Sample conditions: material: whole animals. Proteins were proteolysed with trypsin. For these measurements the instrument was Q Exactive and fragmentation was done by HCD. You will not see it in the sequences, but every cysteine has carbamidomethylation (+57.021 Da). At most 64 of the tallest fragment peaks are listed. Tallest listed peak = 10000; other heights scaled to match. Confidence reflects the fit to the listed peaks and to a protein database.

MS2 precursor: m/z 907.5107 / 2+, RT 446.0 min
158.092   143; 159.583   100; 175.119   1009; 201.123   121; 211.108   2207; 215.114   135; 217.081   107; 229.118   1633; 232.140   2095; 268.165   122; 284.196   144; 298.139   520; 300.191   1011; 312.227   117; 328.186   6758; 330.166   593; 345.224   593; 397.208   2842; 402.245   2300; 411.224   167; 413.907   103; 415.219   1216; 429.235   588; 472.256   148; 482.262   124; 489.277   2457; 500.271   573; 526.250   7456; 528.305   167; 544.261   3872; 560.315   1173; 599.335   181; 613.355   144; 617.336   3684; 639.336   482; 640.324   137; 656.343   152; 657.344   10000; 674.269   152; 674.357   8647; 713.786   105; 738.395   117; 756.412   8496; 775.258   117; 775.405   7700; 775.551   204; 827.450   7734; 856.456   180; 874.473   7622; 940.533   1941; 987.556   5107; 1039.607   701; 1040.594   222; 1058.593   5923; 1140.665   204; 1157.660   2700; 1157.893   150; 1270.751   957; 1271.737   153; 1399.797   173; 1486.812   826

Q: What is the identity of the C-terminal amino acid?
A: Arginine (R)

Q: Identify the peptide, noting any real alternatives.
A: [+42.0106]-SVVSELVALVTGGASGLGR
Confidence: 0.90
Could also be: nothing close

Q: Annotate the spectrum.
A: y1-NH3 (158.092), y1 (175.119), a2 (201.123), b2-H2O (211.108), y2-NH3 (215.114), int. SE (217.081), b2 (229.118), y2 (232.140), int. LVA (284.196), a3 (300.191), b3 (328.186), int. SEL (330.166), y3 (345.224), b4-H2O (397.208), y4 (402.245), b4 (415.219), int. VSEL (429.235), y5 (489.277), b5-H2O (526.250), b5 (544.261), y6 (560.315), y7 (617.336), b6-H2O (639.336), y8-H2O (656.343), b6 (657.344), y8 (674.357), b7-H2O (738.395), b7 (756.412), y9 (775.405), b8 (827.450), y10-H2O (856.456), y10 (874.473), b9 (940.533), y11 (987.556), b10 (1039.607), y12 (1058.593), y13 (1157.660), y14 (1270.751), y15 (1399.797), y16 (1486.812)

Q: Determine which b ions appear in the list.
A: b2, b3, b4, b5, b6, b7, b8, b9 and b10.

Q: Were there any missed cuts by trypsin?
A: None were missed.

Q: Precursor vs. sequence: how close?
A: Referenced to the computed m/z of 907.5045, the error is +6.8 ppm.